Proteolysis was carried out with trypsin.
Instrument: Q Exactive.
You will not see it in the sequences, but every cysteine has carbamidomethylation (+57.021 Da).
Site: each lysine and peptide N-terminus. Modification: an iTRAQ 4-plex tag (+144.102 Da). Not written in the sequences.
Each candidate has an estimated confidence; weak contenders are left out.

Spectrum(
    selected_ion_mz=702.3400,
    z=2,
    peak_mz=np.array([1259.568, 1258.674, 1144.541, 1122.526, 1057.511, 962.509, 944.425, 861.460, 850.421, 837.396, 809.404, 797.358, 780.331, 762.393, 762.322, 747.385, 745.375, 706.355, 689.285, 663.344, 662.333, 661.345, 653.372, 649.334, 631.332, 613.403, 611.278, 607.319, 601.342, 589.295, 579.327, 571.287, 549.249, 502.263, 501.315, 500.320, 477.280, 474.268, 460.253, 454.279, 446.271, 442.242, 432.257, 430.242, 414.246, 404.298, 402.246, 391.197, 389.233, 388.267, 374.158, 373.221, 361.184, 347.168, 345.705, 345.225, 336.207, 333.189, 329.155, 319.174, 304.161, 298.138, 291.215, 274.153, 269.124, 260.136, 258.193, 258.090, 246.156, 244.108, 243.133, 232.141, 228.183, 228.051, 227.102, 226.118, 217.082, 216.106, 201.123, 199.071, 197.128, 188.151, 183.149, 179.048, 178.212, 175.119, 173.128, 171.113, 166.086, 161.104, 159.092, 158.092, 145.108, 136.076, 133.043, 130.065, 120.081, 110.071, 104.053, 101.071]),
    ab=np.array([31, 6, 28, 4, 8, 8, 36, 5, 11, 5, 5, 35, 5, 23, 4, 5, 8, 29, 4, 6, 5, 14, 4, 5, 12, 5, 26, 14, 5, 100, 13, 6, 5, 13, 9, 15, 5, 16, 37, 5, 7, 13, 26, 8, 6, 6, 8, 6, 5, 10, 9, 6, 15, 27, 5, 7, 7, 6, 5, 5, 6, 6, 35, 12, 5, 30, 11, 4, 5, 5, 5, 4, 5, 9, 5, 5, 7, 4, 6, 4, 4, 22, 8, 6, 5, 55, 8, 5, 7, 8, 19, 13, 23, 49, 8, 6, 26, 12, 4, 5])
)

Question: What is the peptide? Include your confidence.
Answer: DSLFWGYSER (almost certain, 99%)

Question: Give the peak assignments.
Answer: 120.08 = immonium F | 136.08 = immonium Y | 145.11 = cleaved tag | 158.09 = y1-NH3 | 159.09 = immonium W | 175.12 = y1 | 232.14 = a1 | 260.14 = b1 | 304.16 = y2 | 319.17 = a2 | 329.16 = b2-H2O | 347.17 = b2 | 391.20 = y3 | 432.26 = a3 | 442.24 = b3-H2O | 460.25 = b3 | 579.33 = a4 | 607.32 = b4 | 611.28 = y5 | 780.33 = y6-NH3 | 797.36 = y6 | 850.42 = b6 | 944.43 = y7 | 1057.51 = y8 | 1144.54 = y9

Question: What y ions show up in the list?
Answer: y1, y2, y3, y5, y6, y7, y8 and y9.

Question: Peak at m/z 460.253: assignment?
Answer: m/z 460.253 corresponds to b3, i.e. the first 3 residues (DSL), charge 1+.

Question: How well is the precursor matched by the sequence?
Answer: The calculated m/z is 702.3392, so the error is +1.1 ppm.